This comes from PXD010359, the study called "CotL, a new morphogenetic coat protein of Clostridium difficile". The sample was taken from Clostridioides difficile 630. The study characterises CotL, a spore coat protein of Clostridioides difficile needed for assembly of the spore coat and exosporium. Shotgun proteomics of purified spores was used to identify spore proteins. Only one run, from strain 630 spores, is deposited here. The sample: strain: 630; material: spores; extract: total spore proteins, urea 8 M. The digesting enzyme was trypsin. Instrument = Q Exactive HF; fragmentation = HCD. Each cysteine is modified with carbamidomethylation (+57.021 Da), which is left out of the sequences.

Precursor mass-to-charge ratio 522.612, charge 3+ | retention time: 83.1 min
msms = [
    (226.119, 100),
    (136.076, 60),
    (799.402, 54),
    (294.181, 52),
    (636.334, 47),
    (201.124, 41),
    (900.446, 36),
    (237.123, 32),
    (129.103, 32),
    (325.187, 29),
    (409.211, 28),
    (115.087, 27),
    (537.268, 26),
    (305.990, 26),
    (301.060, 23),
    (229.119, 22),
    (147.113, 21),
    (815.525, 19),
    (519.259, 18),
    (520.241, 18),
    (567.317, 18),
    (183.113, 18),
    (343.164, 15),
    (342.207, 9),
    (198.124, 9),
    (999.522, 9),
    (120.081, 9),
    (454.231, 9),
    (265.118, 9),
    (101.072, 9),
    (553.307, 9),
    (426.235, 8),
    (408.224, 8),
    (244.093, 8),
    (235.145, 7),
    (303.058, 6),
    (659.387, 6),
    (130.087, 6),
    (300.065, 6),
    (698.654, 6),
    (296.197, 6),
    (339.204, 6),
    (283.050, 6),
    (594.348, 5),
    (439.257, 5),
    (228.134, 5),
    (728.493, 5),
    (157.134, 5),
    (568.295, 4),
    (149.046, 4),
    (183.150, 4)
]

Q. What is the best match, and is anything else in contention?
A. LDIPQVTYVQDFK, probability 99%

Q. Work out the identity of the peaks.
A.
| m/z | ion |
|---|---|
| 226.12 | int(PQ) |
| 136.08 | Imm-Y |
| 799.40 | y6 |
| 294.18 | y2 |
| 636.33 | y5 |
| 201.12 | a2 |
| 900.45 | y7 |
| 237.12 | int(TY-CO) |
| 129.10 | y1-H2O |
| 325.19 | int(PQV) |
| 409.21 | y3 |
| 537.27 | y4 |
| 229.12 | b2 |
| 147.11 | y1 |
| 519.26 | y4-H2O |
| 520.24 | y4-NH3 |
| 567.32 | b5 |
| 343.16 | int(VQD) |
| 342.21 | b3 |
| 198.12 | int(PQ-CO) |
| 999.52 | y8 |
| 120.08 | Imm-F |
| 454.23 | int(DIPQ) |
| 265.12 | int(TY) |
| 101.07 | Imm-Q |
| 426.24 | int(PQVT) |
| 244.09 | int(QD) |
| 130.09 | y1-NH3 |
| 339.20 | int(IPQ) |
| 439.26 | b4 |
| 228.13 | int(QV) |

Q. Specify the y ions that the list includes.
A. y1, y2, y3, y4, y5, y6, y7 and y8.

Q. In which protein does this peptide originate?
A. Electron transfer flavoprotein small subunit (etfB1, Q188I4), residues 137 to 149.

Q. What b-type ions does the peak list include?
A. b2, b3, b4 and b5.

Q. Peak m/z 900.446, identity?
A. At m/z 900.446 the ion is y7, which denotes the last 7 residues (TYVQDFK), charge 1+.